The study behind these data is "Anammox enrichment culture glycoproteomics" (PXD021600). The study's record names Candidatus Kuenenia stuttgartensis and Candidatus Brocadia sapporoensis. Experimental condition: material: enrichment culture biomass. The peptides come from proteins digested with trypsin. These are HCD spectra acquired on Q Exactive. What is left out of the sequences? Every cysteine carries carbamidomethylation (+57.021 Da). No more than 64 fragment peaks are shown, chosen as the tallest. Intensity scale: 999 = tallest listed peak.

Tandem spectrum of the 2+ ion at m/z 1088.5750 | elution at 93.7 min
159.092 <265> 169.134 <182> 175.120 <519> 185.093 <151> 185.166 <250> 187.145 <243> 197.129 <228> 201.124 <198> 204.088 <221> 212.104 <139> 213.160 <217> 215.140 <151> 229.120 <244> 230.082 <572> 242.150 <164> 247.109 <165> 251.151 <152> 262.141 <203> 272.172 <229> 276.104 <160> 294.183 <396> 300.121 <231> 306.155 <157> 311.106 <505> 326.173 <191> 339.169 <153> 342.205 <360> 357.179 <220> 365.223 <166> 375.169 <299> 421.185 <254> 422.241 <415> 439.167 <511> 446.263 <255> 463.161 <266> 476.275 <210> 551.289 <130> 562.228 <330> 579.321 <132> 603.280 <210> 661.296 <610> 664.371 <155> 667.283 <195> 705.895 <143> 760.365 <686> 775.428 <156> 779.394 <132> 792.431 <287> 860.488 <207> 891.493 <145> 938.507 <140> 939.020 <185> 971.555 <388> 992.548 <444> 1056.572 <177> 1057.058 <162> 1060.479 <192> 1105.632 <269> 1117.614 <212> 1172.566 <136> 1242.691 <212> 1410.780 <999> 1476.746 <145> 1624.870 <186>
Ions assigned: GAL internal 242.150 | b(2)-64 247.109 | y(2) 294.183 | b(2) 311.106 | QID internal 357.179 | y(3) 365.223 | b(3)-64 375.169 | y(4) 422.241 | b(3) 439.167 | y(5) 551.289 | b(5)-64 603.280 | y(6) 664.371 | b(5) 667.283 | y(14)^2 705.895 | y(8) 792.431 | y(17)-18^2 860.488 | y(9) 891.493 | y(10) 992.548 | precursor-64^2 1056.572 | y(11) 1105.632 | y(12) 1242.691 | y(14) 1410.780 | y(16) 1624.870
Sequences that fit: {"YM[Oxidation]QIDVPAHITVGALEGAFK": "probable, 90%"}
Calculated mass: 2175.1034 Da
Bond coverage: 15 of 19
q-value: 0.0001
Residues the ladder does not order: Y1-M2, P7-A8, G13-A14, F19-K20